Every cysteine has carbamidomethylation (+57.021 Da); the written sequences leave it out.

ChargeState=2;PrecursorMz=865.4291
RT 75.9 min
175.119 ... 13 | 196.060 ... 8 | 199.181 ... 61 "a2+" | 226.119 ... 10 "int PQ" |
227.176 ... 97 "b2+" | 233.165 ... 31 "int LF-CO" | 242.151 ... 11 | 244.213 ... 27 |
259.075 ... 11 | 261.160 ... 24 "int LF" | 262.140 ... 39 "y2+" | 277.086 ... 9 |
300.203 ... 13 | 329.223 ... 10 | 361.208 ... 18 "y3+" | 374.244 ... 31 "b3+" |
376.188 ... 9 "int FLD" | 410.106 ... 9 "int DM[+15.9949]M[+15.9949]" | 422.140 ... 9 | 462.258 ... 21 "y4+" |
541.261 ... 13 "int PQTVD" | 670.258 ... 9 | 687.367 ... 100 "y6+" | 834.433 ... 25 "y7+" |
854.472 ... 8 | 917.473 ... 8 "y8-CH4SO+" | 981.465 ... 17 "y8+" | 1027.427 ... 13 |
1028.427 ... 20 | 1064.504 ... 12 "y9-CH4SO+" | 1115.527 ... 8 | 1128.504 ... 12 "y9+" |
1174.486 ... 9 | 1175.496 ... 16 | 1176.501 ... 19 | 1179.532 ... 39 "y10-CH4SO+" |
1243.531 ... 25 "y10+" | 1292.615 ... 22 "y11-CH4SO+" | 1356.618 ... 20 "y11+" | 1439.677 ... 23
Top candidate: ILFLDM[+15.9949]M[+15.9949]FPQTVDK
Probability correct: 99%
Elemental formula: C79H124N16O23S2; Matched intensity: 73%; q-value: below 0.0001; Protein: UDP-glucose:glycoprotein glucosyltransferase, putative (EHI_015280, C4M0W6); Location: 1085-1098; Stretches of unproven order: P9-Q10, D13-K14

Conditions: Taxonomy: Entamoeba histolytica HM-1:IMSS. Recorded for this sample: strain: HM-1:IMSS; material: trophozoites; genotype: HA-EhRacM overexpression; treatment: DSP crosslinking; medium: BIS medium; extract: anti-HA co-immunoprecipitation eluate. Proteins were digested with trypsin. Instrument for these spectra: Orbitrap Fusion Lumos.